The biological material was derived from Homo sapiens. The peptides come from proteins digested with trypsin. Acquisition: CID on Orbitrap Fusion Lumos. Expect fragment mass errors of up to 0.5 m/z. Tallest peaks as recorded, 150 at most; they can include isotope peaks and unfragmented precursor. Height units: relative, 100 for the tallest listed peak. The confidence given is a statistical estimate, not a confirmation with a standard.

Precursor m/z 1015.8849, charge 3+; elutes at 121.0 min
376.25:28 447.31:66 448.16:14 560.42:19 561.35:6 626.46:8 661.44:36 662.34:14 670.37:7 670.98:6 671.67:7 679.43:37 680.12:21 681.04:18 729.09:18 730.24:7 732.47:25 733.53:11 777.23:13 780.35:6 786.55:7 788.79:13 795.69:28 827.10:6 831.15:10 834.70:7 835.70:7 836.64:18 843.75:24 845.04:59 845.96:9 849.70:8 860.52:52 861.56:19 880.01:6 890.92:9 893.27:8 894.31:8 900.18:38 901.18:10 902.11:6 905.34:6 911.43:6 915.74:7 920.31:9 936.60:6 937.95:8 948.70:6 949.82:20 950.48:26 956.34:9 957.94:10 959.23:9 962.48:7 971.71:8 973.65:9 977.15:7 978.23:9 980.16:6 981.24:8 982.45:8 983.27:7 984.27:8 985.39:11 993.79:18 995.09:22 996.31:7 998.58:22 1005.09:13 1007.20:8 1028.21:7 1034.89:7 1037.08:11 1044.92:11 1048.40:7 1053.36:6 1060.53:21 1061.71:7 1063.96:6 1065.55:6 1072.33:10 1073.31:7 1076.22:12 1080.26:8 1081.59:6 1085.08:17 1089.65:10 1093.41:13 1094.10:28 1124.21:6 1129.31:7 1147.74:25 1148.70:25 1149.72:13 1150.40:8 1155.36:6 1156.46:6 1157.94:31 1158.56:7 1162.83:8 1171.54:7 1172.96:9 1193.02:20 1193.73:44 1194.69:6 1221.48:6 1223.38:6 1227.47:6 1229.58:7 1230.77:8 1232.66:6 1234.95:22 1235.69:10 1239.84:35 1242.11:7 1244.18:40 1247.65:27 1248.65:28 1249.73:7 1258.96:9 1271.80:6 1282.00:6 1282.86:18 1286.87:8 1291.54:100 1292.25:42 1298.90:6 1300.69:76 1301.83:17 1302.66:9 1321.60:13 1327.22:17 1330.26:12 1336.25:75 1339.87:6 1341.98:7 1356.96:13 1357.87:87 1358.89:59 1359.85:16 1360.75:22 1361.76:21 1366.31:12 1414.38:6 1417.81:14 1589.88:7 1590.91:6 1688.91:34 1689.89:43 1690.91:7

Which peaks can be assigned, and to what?
y1 +K[TMT6plex] = 376.25 | y2 +A = 447.31 | y3 +I = 560.42 | y4 +T = 661.44 | y5 +A = 732.47 | y6 +Q = 860.52 | y7 +I = 973.65 | y8 +S = 1060.53 | y9 +S = 1147.74 | y11 +PI = 1357.87 | y11(2+) = 679.43 | y15(2+) = 843.75 | y16(2+) +L = 900.18 | b11 = 1247.65 | b12 +L = 1360.75 | b13 +G = 1417.81 | b15 +GD = 1589.88 | b15(2+) = 795.69 | b16 +V = 1688.91 | b16(2+) = 845.04 | b18(2+) +PI = 950.48 | b19(2+) +S = 993.79 | b20(2+) +S = 1037.08 | b22(2+) +IQ = 1157.94 | b23(2+) +A = 1193.02 | y11-H2O = 1339.87 | b11-H2O = 1229.58 | y12(2+) or b14-H2O(2+) = 729.09 | b22-H2O(2+) or b10 = 1148.70 | y2 13C = 448.16 | y3 13C = 561.35 | y4 13C = 662.34 | y5 13C = 733.53 | y6 13C = 861.56 | y8 13C = 1061.71 | y11 13C = 1358.89 | b12 13C = 1361.76 | b15 13C = 1590.91 | b16 13C = 1689.89

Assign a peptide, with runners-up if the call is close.
* NHLPQDSQDLVLGGDVPISSIQATIAK[TMT6plex], 99%